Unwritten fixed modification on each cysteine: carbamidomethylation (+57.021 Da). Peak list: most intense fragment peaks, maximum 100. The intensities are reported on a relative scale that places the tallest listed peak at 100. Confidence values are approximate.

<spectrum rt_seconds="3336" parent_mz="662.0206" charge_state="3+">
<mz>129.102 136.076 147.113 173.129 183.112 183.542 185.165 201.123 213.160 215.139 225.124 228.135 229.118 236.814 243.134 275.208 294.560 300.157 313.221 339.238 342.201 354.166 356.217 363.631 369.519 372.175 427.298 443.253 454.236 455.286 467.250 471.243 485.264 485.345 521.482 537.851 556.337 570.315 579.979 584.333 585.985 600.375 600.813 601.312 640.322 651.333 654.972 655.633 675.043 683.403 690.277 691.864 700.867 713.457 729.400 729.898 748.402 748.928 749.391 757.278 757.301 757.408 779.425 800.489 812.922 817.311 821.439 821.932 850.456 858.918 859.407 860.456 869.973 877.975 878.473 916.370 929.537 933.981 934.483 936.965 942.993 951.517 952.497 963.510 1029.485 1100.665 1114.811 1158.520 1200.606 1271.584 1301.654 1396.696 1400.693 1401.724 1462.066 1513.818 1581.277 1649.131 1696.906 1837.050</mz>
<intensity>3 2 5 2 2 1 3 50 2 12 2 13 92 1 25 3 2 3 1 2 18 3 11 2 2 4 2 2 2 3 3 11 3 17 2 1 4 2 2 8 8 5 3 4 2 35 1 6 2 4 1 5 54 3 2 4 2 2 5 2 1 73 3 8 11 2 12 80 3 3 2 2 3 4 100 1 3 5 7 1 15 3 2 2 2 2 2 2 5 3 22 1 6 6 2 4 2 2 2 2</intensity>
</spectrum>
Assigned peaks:
mz,ion
147.113,y1
275.208,y2
485.345,y4
600.375,y5
713.457,y6
800.489,y7
929.537,y8
1200.606,y11
600.813,y11(2+)
1301.654,y12
651.333,y12(2+)
700.867,y13(2+)
1513.818,y14
757.408,y14(2+)
821.932,y15(2+)
878.473,y16(2+)
585.985,y16(3+)
942.993,y17(2+)
229.118,b2
342.201,b3
471.243,b4
584.333,b5
683.403,b6
129.102,y1-H2O
691.864,y13-H2O(2+)
748.402,y14-H2O(2+)
812.922,y15-H2O(2+)
933.981,y17-H2O(2+)
934.483,y17-NH3(2+)
201.123,a2
443.253,a4
556.337,a5
185.165,int. LV-CO
213.160,int. LV
215.139,int. EI-CO
225.124,int. EI-H2O
243.134,int. EI
339.238,int. PIK
354.166,int. EIE-H2O
356.217,int. IEL
372.175,int. EIE
455.286,int. IELV
485.264,int. EIEL
601.312,y11(2+)+i
Best candidate: VEIELVTN[Ammonia-loss]SSESLDPIKK
Assignment confidence: 0.70
Not ruled out: something else, probability 0.30

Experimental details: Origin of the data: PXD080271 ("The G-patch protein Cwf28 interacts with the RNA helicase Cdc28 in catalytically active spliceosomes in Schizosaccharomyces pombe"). Species of origin: Schizosaccharomyces pombe. Sample details: strain: h- cwf28-TAP::KanMX4; genotype: Cwf28 C-terminally TAP-tagged; material: tandem affinity purification eluate from cells; treatment: bait: Cwf28-TAP; medium: YE + 5S, 32 °C; extract: tandem affinity purification, tryptic digest. The digesting enzyme was trypsin. Spectra were recorded on LTQ Orbitrap Elite using HCD fragmentation.